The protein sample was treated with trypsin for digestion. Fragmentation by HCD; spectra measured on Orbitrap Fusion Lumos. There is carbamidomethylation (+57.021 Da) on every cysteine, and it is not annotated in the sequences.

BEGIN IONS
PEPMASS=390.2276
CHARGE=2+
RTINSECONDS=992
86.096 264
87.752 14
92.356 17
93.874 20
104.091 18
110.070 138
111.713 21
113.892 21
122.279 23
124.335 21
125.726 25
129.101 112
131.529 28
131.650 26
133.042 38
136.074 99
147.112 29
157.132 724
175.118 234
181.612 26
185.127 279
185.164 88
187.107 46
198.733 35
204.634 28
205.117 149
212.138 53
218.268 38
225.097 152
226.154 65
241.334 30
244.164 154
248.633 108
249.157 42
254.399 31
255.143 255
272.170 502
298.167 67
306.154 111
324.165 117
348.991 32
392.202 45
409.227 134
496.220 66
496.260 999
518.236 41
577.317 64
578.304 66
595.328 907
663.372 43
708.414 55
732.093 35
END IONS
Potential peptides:
#1 ALVSHPR | 99%
Modified residues: none; Molecular formula: C34H58N12O9; Monoisotopic mass: 778.4450 Da; Explained intensity: 78%; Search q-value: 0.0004; Order taken from the database: none
Peak labels: 86.096 -> imm L/I; 110.070 -> imm H; 157.132 -> a2; 175.118 -> y1; 185.127 -> b2; 187.107 -> internal-VS; 225.097 -> internal-SH; 248.633 -> y4^2+; 255.143 -> y2-17; 272.170 -> y2; 298.167 -> y5^2+; 306.154 -> internal-VSH-18; 324.165 -> internal-VSH; 392.202 -> y3-17; 409.227 -> y3; 496.260 -> y4; 577.317 -> y5-18; 578.304 -> y5-17; 595.328 -> y5; 708.414 -> y6